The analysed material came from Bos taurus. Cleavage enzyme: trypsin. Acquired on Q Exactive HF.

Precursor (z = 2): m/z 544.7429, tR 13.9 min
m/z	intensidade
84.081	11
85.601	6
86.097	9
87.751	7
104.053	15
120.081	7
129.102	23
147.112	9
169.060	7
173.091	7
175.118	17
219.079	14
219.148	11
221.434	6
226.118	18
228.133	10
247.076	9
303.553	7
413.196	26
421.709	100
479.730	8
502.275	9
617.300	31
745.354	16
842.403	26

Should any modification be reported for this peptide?
No, there is none to report.

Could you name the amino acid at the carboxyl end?
Arginine (R)

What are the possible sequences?
#1 MDPQDQAQR - 99%

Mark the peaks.
y(1) +R at 175.118, y(4) +QAQ at 502.275, y(5) +D at 617.300, y(6) +Q at 745.354, y(7) +P at 842.403, y(7)(2+) at 421.709, b(2) +MD at 247.076, y(7)-NH3(2+) at 413.196, a(2) at 219.079, PQ internal at 226.118, imm M at 104.053

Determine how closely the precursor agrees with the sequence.
That is an error of -0.4 ppm, since the calculated m/z is 544.7431.

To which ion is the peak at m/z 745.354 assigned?
That's y(6) at m/z 745.354, in other words the last 6 residues (QDQAQR), charge 1+.

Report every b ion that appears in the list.
b2.

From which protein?
Engulfment and cell motility 1 (ELMO1, A0ABI0P508), residues 313 to 321.